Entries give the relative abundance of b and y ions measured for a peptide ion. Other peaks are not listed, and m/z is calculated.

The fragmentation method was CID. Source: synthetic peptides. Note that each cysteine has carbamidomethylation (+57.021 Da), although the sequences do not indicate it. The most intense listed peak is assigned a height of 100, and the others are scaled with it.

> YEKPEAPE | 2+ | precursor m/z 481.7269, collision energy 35
148.060 1 y1
245.113 75 y2
293.113 49 b2
316.150 8 y3
408.200 30 b7^2
421.208 6 b3
445.193 1 y4
542.246 13 y5
647.304 7 b5
670.341 100 y6
718.341 84 b6
799.383 7 y7

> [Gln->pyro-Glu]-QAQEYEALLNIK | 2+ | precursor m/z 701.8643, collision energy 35
260.197 13 y2
311.135 15 b3
374.240 85 y3
440.178 31 b4
487.324 100 y4
546.800 1 y9^2
600.408 36 y5
603.241 34 b5
610.830 9 y10^2
646.348 2 y11^2
671.445 47 y6
732.284 26 b6
800.488 57 y7
803.321 62 b7
916.405 91 b8
963.551 33 y8
1029.489 91 b9
1092.594 9 y9
1143.532 4 b10
1256.616 23 b11

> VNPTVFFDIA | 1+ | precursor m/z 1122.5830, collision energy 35
511.287 3 b5
612.303 4 y5
658.356 5 b6
711.371 1 y6
805.424 9 b7
909.472 20 y8
920.451 23 b8
1033.535 100 b9

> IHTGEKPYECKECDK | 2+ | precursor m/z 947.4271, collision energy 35
352.198 7 b3
422.170 12 y3
538.262 19 b5
551.213 9 y4
666.357 25 b6
678.800 5 y10^2
679.308 5 y5
736.846 4 b12^2
763.410 3 b7
771.832 3 y12^2
816.861 8 b13^2
822.356 59 y13^2
839.339 22 y6
874.374 80 b14^2
890.885 16 y14^2
926.473 8 b8
968.381 7 y7
1055.516 18 b9
1131.445 5 y8
1215.546 7 b10
1228.497 100 y9
1343.641 16 b11
1356.592 25 y10
1472.684 7 b12
1485.635 2 y11
1542.656 18 y12
1632.714 2 b13
1643.704 19 y13

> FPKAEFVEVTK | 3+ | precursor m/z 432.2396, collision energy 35
288.174 13 y5^2
347.229 40 y3
360.689 20 b6^2
361.708 7 y6^2
410.224 13 b7^2
474.745 7 b8^2
476.271 67 y4
525.795 13 y9^2
573.303 13 b5
574.322 100 y10^2
575.340 33 y5
720.372 27 b6

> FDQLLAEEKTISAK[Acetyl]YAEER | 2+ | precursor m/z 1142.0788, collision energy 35
391.161 6 b3
433.204 4 y3
504.245 12 b4
537.777 2 b9^2
554.785 1 y9^2
588.301 2 b10^2
617.329 5 b5
644.843 1 b11^2
667.305 18 y5
669.357 3 y11^2
688.366 5 b6
798.399 1 y13^2
808.930 2 b14^2
817.409 6 b7
833.918 8 y14^2
837.410 22 y6
890.460 12 y15^2
908.447 23 y7
925.980 3 b16^2
946.452 14 b8
947.002 10 y16^2
995.479 100 y8
1011.031 49 y17^2
1068.545 5 y18^2
1074.547 5 b9
1108.563 44 y9
1175.594 17 b10
1209.611 88 y10
1288.678 18 b11
1337.706 49 y11
1375.710 5 b12
1446.747 3 b13
1466.749 47 y12
1595.791 36 y13
1616.853 6 b14
1666.828 47 y14
1779.912 14 y15
1850.953 3 b16
1892.996 2 y16
1979.996 5 b17

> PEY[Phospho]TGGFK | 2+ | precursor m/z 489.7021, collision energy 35
147.113 4 y1
227.103 22 b2
294.181 7 y2
351.203 7 y3
408.224 10 y4
441.176 12 y7^2
470.132 27 b3
509.272 19 y5
571.180 7 b4
628.201 3 b5
685.223 9 b6
752.302 100 y6
832.291 16 b7
881.344 44 y7

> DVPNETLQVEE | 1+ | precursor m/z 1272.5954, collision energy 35
504.230 3 y4
555.241 6 b5
617.314 3 y5
656.289 4 b6
718.362 3 y6
769.373 9 b7
847.404 1 y7
897.431 30 b8
961.447 7 y8
996.500 100 b9
1058.500 95 y9
1125.542 44 b10
1157.568 2 y10

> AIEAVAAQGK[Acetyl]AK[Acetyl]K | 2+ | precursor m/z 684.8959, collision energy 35
314.171 5 b3
317.218 17 y2
372.224 1 y6^2
385.208 20 b4
388.255 39 y3
443.261 2 y8^2
484.277 39 b5
492.795 1 y9^2
526.790 8 b11^2
528.314 5 y10^2
555.314 45 b6
558.361 25 y4
592.835 17 y11^2
611.843 13 b12^2
615.382 100 y5
626.351 53 b7
743.441 47 y6
754.409 46 b8
811.431 21 b9
814.478 70 y7
885.515 93 y8
981.536 45 b10
984.584 16 y9
1052.573 26 b11
1055.621 9 y10
1184.663 2 y11
1222.679 89 b12

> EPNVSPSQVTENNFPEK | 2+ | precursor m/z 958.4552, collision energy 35
373.208 25 y3
440.214 2 b4
520.277 7 y4
527.246 4 b5
634.320 5 y5
695.336 11 y12^2
738.852 18 y13^2
748.362 15 y6
788.386 3 y14^2
839.389 2 b8
845.408 5 y15^2
877.405 12 y7
893.934 5 y16^2
938.458 3 b9
978.453 40 y8
1077.521 22 y9
1168.548 2 b11
1205.580 6 y10
1292.612 5 y11
1389.664 100 y12
1396.634 1 b13
1476.697 49 y13
1543.702 5 b14
1575.765 2 y14

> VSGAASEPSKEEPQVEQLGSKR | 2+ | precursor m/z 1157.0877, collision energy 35
386.203 2 b5
390.246 2 y3
447.267 5 y4
560.352 5 y5
602.278 6 b7
688.410 20 y6
700.362 2 y12^2
764.410 2 y13^2
817.453 17 y7
856.452 55 y15^2
914.458 4 b10
916.521 9 y8
920.974 5 y16^2
964.490 12 y17^2
1000.008 15 y18^2
1005.984 1 b20^2
1043.500 19 b11
1044.580 10 y9
1064.037 24 y20^2
1070.032 2 b21^2
1107.553 14 y21^2
1141.632 100 y10
1172.543 26 b12
1270.675 39 y11
1397.654 3 b14
1399.718 33 y12
1496.723 4 b15
1527.812 8 y13
1614.845 5 y14
1625.765 7 b16
1711.897 58 y15
1753.824 3 b17
1840.940 1 y16
1866.908 3 b18
1927.972 3 y17

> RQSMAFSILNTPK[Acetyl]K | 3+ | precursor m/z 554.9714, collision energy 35
315.184 2 y5^2
317.218 4 y2
361.176 2 b6^2
372.199 8 b3
404.692 13 b7^2
414.271 33 y3
428.269 11 y7^2
461.234 51 b8^2
471.785 8 y8^2
503.239 7 b4
515.319 25 y4
517.776 100 b9^2
545.319 21 y9^2
574.277 14 b5
580.837 1 y10^2
625.322 45 b11^2
629.362 65 y5
646.358 1 y11^2
673.848 3 b12^2
721.345 8 b6
742.446 54 y6
753.903 1 y13^2
758.901 50 b13^2
808.377 15 b7
855.530 3 y7
921.461 39 b8
942.562 2 y8
1034.545 3 b9
1148.588 1 b10

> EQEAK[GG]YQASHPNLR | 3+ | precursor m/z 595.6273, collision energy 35
201.627 2 y3^2
250.153 1 y4^2
258.108 4 b2
288.203 1 y2
318.682 9 y5^2
362.198 8 y6^2
387.151 4 b3
397.717 23 y7^2
402.246 1 y3
458.188 3 b4
461.746 25 y8^2
496.228 3 b7^2
499.299 38 y4
531.746 4 b8^2
543.278 100 y9^2
575.262 12 b9^2
636.358 14 y5
643.792 3 b10^2
664.347 64 y10^2
692.318 3 b11^2
699.865 30 y11^2
700.326 47 b5
723.390 7 y6
764.387 58 y12^2
794.427 8 y7
805.882 1 b13^2
828.416 8 y13^2
922.485 1 y8

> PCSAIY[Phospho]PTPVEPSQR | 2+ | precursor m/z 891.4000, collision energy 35
258.091 2 b2
345.123 5 b3
416.160 13 b4
487.262 48 y4
529.244 13 b5
616.305 18 y5
627.282 1 y10^2
719.342 1 y12^2
762.858 1 y13^2
772.274 57 b6
812.426 34 y7
842.874 6 y14^2
869.326 7 b7
913.474 2 y8
970.374 8 b8
1010.527 100 y9
1166.495 13 b10
1253.556 46 y10
1295.538 37 b11
1366.640 26 y11
1437.677 8 y12
1524.709 9 y13
1607.681 2 b14